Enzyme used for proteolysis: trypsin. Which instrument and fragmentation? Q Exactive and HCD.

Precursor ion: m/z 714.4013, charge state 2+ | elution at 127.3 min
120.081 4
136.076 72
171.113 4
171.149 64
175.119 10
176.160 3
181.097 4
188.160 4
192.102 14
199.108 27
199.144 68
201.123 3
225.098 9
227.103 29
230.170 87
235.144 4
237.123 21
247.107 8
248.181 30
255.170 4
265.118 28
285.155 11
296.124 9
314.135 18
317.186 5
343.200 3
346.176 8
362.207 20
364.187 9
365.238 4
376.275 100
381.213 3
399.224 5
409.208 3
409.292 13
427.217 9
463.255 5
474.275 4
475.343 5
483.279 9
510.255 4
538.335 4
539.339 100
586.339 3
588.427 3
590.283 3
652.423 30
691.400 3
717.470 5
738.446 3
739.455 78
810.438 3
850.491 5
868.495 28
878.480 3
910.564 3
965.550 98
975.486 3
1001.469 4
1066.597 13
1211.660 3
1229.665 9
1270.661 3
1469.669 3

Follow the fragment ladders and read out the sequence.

Taking the precursor at m/z 714.4013 with its charge of 2+, we get a neutral mass of 1426.788 Da.

y series, read from the C-terminus, starting from water plus a proton (19.018):
y1 376.275: +357.257 = K(+229.16)
y2 539.339: +163.064 = Y
y3 652.423: +113.084 = L/I
y4 739.455: +87.032 = S
y5 868.495: +129.040 = E
y6 965.550: +97.055 = P
y7 1066.597: +101.047 = T
y8 1229.665: +163.068 = Y
Difference between MH+ and the last y ion: 198.13 = tentatively V + V

b ions in order from the N-terminus, measured from a proton (1.007):
b2 199.144: +198.137 = tentatively V + V
b3 362.207: +163.063 = Y
b4 463.255: +101.048 = T

From these steps alone: (198.137 Da)YTPESLYK(+229.16). L is written for L/I.

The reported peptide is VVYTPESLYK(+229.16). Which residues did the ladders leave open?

198.137: VV, 198.137 by calculation
Calculated mass 1426.791 Da; observed 1426.788 Da.

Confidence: 99%
Peak assignments: 376.275 -> y1; 539.339 -> y2; 652.423 -> y3; 739.455 -> y4; 868.495 -> y5; 965.550 -> y6; 483.279 -> y6(2+); 1066.597 -> y7; 1229.665 -> y8; 199.144 -> b2; 362.207 -> b3; 463.255 -> b4; 850.491 -> y5-H2O; 474.275 -> y6-H2O(2+); 1211.660 -> y8-H2O; 171.149 -> a2; 171.113 -> internal TP-CO; 181.097 -> internal TP-H2O; 199.108 -> internal TP; 201.123 -> internal SL; 227.103 -> internal PE; 237.123 -> internal YT-CO; 247.107 -> internal YT-H2O; 265.118 -> internal YT; 296.124 -> internal PES-H2O; 314.135 -> internal PES; 346.176 -> internal VYT-H2O; 364.187 -> internal VYT; 427.217 -> internal PESL; 590.283 -> internal PESLY; 136.076 -> Imm-Y; 230.170 -> cleaved tag